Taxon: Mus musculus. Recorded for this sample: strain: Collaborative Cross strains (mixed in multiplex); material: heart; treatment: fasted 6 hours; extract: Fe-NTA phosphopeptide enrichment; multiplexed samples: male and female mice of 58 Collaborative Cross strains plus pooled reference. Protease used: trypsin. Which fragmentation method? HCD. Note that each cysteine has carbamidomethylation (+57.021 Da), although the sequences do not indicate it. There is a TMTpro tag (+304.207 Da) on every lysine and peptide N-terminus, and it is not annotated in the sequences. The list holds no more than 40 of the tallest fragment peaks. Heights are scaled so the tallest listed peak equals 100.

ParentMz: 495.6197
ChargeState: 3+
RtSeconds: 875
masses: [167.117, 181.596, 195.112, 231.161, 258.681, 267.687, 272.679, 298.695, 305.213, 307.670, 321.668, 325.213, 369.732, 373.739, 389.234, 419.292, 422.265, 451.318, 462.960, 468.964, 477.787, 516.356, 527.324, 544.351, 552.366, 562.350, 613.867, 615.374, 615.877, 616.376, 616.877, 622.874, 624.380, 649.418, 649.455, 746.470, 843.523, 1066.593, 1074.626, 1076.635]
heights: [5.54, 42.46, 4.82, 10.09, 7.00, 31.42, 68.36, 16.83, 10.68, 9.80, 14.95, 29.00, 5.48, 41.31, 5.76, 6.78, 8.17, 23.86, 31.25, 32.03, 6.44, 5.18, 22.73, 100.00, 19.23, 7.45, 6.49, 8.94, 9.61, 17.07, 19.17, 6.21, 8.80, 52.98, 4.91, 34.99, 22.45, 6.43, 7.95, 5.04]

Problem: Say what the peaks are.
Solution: 451.318 y1, 552.366 y2, 649.418 y3, 325.213 y3 2+, 746.470 y4, 373.739 y4 2+, 843.523 y5, 422.265 y5 2+, 231.161 b1 2+, 321.668 b2 2+, 544.351 b2-H3PO4, 272.679 b2-H3PO4 2+, 369.732 b4-H3PO4 2+, 462.960 precursor-H3PO4 3+, 167.117 internal PP-CO, 195.112 internal PP, 305.213 intact tag

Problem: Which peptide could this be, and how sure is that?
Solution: RT[+79.9663]PPPTK (confident, 99%)

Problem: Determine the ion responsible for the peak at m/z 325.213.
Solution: m/z: 325.213 | Ion: y3 2+ | Description: the last 3 residues (PTK), charge 2+

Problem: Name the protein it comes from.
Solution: Microtubule-associated serine/threonine-protein kinase 2 (Mast2, Q60592), residues 807 to 813.

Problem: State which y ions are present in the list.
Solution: y1, y2, y3, y4 and y5.

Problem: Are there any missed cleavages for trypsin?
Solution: 1, namely after R1.